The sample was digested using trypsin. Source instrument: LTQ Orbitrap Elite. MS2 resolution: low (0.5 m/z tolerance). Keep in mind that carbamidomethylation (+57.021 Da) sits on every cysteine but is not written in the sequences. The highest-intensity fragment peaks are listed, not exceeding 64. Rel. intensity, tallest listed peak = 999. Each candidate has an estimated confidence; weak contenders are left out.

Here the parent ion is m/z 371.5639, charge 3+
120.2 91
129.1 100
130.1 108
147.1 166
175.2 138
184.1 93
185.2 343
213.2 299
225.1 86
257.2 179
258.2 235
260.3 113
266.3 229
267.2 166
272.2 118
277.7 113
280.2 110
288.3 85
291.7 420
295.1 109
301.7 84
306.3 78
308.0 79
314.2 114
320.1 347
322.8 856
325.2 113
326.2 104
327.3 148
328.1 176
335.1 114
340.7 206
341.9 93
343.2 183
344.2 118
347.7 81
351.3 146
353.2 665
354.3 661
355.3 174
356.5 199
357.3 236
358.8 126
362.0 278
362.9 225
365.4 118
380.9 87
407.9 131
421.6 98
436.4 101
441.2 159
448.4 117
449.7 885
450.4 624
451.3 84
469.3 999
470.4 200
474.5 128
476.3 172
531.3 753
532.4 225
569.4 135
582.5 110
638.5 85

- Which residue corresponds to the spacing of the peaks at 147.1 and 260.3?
  Here the gap is 113.2, a match for leucine or isoleucine (L/I) with its residue mass of 113.1.

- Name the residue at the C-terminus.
  Lysine, i.e. K.

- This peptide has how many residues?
  11 residues in total.

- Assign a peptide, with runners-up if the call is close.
  - RVGGVLGVDLK | 99%

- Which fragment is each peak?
    147.1 y1
  260.3 y2
  531.3 y5
  266.3 y5++
  322.8 y6++
  469.3 b5
  582.5 b6
  291.7 b6++
  320.1 b7++
  353.2 b4-NH3
  470.4 b5 13C
  532.4 y5 13C

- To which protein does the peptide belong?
  A-kinase anchor protein 7-like phosphoesterase domain-containing protein (Tb11.01.5460, Q382E8), residues 187 to 197.

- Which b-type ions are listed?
  b5, b6 and b7.

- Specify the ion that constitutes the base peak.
  Peak at m/z 469.3, assigned b5: the first 5 residues (RVGGV), charge 1+.